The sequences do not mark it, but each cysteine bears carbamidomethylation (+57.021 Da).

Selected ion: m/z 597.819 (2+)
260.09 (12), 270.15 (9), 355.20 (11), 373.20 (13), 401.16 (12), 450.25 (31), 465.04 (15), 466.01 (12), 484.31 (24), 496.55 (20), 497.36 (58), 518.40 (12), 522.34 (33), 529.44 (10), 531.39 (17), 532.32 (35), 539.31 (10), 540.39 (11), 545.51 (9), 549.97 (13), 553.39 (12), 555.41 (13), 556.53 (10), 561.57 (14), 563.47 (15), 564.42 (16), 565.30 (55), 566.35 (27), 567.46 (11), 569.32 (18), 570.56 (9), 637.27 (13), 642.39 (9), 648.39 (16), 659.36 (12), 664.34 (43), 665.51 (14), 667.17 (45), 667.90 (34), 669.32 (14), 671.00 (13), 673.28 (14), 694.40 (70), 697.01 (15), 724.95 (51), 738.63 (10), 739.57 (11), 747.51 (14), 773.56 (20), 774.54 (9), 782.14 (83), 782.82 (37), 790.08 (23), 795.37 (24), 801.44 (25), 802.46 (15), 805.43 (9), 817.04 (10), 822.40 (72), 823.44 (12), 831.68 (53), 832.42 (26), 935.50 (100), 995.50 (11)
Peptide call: MKLQGDLSFR (secure, 99%)
Theoretical neutral mass: 1193.6227 Da | Explained intensity: 29% | Bond coverage: 6 of 9 | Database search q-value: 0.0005
Annotation:
260.09  b2
355.20  b3-H2O
373.20  b3
484.31  b4-NH3
522.34  y4
532.32  y9++
540.39  b5-H2O
637.27  y5
673.28  b6
694.40  y6
805.43  y7-NH3
822.40  y7
823.44  y7 iso1
935.50  y8

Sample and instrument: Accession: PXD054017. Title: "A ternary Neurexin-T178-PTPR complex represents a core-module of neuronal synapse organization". The study covers Mus musculus and Rattus norvegicus. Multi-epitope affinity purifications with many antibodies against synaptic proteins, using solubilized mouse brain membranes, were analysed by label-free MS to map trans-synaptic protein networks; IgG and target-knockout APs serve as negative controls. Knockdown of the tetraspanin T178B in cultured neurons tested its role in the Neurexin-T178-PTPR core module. Sample conditions: material: brain membrane fraction; treatment: affinity purification with anti-NRX1-3; method: Orbitrap Elite, CID top10. Proteins were cut into peptides with trypsin. Fragmentation = CID. Fragment tolerance: 0.5 m/z.